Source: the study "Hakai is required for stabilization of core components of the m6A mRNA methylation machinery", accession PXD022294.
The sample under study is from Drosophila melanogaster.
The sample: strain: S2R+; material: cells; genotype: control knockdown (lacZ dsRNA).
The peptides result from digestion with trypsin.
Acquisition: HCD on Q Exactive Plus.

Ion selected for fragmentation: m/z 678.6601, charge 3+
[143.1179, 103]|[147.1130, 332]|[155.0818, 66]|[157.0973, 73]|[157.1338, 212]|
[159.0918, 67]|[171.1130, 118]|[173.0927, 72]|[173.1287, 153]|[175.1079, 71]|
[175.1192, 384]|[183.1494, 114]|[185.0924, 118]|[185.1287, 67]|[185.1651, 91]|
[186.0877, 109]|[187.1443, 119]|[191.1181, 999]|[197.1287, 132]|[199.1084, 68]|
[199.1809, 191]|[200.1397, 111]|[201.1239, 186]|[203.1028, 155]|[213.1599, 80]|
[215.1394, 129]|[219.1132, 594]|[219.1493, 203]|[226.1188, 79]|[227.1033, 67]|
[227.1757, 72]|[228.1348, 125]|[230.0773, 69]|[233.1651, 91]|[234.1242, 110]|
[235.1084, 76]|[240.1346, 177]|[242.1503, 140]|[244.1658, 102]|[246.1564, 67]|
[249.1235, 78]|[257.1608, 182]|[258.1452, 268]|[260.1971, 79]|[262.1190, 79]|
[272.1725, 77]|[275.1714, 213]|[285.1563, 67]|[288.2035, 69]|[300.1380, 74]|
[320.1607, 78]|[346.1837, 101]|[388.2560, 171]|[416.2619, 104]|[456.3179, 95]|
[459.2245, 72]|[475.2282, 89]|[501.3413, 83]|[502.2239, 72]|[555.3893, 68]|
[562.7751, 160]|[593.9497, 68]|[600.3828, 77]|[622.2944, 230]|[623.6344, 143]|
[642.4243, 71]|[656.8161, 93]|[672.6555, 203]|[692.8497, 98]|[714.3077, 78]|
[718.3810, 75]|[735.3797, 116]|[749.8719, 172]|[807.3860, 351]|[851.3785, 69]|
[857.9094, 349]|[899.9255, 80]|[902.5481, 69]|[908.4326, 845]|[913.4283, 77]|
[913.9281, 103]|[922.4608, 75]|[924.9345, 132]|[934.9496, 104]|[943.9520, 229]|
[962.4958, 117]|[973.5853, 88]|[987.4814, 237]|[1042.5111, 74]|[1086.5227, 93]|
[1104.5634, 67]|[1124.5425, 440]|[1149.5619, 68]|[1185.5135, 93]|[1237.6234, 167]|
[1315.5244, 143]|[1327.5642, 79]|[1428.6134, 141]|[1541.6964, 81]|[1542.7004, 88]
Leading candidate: FATTDNFIHC[Nethylmaleimide]EEIIQK
Estimated confidence: 99%
Not ruled out: none
PTMs: N-ethylmaleimide on C10
Formula: C91H136N22O29S
Monoisotopic mass: 2032.9564 Da
Explained intensity: 52%
Bond coverage: 13 of 15
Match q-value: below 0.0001
Protein: Intermembrane lipid transfer protein Vps13 (Vps13, A1Z713)
Position in protein: 3202-3217
Protein's organism: Drosophila melanogaster
Precursor neutral mass: 2032.958 Da
Peak annotations:
ion	m/z
y1	147.1130
internal AT-18	155.0818
internal AT	173.0927
internal TT-28	175.1079
internal TT-18	185.0924
a2	191.1181
internal II-28	199.1809
internal TT	203.1028
b2	219.1132
internal II	227.1757
internal DN	230.0773
internal NF-28	234.1242
internal IQ	242.1503
y2-18	257.1608
y2-17	258.1452
internal NF	262.1190
y2	275.1714
b3	320.1607
y3	388.2560
y4	501.3413
y8(2+)	562.7751
precursor-18(3+)	672.6555
y10(2+)	692.8497
y11(2+)	749.8719
y12(2+)	807.3860
y13(2+)	857.9094
y14-17(2+)	899.9255
y14(2+)	908.4326
y15-18(2+)	934.9496
y15(2+)	943.9520
y7	987.4814
y8	1124.5425
y9	1237.6234